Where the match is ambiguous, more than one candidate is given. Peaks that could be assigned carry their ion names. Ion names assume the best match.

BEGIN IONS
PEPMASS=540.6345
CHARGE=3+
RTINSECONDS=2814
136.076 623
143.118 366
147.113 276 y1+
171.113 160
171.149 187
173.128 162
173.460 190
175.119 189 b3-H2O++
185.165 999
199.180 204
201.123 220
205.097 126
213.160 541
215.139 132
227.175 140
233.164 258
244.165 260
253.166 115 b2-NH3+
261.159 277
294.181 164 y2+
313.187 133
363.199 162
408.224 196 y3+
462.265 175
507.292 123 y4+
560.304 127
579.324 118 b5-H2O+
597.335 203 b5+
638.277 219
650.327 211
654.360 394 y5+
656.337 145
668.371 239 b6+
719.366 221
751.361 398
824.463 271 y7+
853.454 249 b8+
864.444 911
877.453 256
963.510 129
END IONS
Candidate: LRPETAQGIFVNFK
Conf.: confident
Molecular formula: C75H118N20O20 | Calculated mass: 1618.8831 Da | Share of listed intensity explained: 24% | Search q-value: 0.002 | Measured neutral mass: 1618.882 Da | Termini: one end was not made by the enzyme

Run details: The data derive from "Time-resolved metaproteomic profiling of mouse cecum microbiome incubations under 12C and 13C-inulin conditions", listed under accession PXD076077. Proteolysis: trypsin. Spectra were acquired by HCD fragmentation; the instrument was Orbitrap Fusion.